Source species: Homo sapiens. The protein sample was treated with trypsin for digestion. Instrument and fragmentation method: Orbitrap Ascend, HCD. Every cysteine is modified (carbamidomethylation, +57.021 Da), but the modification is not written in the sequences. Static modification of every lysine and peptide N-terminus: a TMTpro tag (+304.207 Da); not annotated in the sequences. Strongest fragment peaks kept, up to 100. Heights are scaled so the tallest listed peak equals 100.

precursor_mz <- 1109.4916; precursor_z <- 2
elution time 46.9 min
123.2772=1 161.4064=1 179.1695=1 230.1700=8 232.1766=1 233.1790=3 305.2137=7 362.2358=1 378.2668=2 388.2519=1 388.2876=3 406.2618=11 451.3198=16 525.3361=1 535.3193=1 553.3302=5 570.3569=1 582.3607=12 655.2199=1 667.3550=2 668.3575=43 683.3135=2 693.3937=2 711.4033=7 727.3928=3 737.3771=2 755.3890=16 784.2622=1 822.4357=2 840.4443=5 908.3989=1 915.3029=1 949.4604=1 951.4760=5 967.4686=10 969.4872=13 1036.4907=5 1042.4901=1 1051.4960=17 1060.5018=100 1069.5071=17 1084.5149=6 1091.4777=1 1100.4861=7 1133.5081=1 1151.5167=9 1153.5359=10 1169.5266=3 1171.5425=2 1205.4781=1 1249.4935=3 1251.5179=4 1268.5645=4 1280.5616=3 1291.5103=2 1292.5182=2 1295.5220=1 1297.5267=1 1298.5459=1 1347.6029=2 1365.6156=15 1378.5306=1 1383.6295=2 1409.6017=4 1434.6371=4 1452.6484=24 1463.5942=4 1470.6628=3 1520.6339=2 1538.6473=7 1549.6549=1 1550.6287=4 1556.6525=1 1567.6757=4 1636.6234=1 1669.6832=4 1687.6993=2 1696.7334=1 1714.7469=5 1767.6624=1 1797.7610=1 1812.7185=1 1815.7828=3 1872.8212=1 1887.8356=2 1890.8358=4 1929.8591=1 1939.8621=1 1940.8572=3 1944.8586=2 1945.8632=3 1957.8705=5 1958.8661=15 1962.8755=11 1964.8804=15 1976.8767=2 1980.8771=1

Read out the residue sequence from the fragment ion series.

A neutral mass of 2216.969 Da follows from the precursor at m/z 1109.4916 with charge 2+.

y ions, from the C-terminus, starting at water plus a proton (19.018):
y1 451.3198: +432.3020 = K(+304.21)
y2 582.3607: +131.0409 = M
y3 711.4033: +129.0426 = E
y4 840.4443: +129.0410 = E
y5 969.4872: +129.0429 = E
y6 1084.5149: +115.0277 = D
y7 1251.5179: +167.0030 = S(+79.97)
y9 1463.5942: +212.0763 = a gap (could be D + P, in either order)
y10 1550.6287: +87.0345 = S
y12 1812.7185: +262.0898 = a gap (could be D + F, or M + M, in either order)
What is left from the last y ion to MH+: 405.26 = T with the terminal +304.21

b series, read from the N-terminus, starting from a proton (1.007):
b1 406.2618: +405.2545 = T with the terminal +304.21
b2 553.3302: +147.0684 = F
b3 668.3575: +115.0273 = D
b4 755.3890: +87.0315 = S
b6 967.4686: +212.0796 = a gap (could be D + P, in either order)
b(n) 1249.4935: +282.0249 = an unread stretch
b(n) 1378.5306: +129.0371 = E
b(n) 1636.6234: +258.0928 = perhaps E + E
b(n) 1767.6624: +131.0390 = M
End of the b ladder to MH+ - H2O: 432.30 = K(+304.21)

So far the sequence reads TFDS[gap 212.0796]S(+79.97)DEEEMK, with masses in place of the unread parts.

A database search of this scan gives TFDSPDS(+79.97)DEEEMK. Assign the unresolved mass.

PD weighs 212.080, for the gap of 212.0796.
Whole peptide: calculated 2216.968 Da, measured 2216.969.

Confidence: 99%
Identified fragments: {"451.3198": "y1", "582.3607": "y2", "711.4033": "y3", "840.4443": "y4", "969.4872": "y5", "1084.5149": "y6", "1251.5179": "y7", "1463.5942": "y9", "1550.6287": "y10", "1812.7185": "y12", "406.2618": "b1", "553.3302": "b2", "668.3575": "b3", "755.3890": "b4", "967.4686": "b6", "1249.4935": "b8", "1378.5306": "b9", "1636.6234": "b11", "1767.6624": "b12", "693.3937": "y3-18", "822.4357": "y4-18", "951.4760": "y5-18", "1153.5359": "y7-98", "1268.5645": "y8-98", "1365.6156": "y9-98", "683.3135": "y9-98^2+", "1452.6484": "y10-98", "1567.6757": "y11-98", "1714.7469": "y12-98", "535.3193": "b2-18", "737.3771": "b4-18", "949.4604": "b6-18", "1036.4907": "b7-98", "1151.5167": "b8-98", "1280.5616": "b9-98", "1409.6017": "b10-98", "1538.6473": "b11-98", "1669.6832": "b12-98", "378.2668": "a1", "525.3361": "a2", "727.3928": "a4", "1060.5018": "parent-98^2+", "1100.4861": "parent-18^2+", "305.2137": "whole tag"}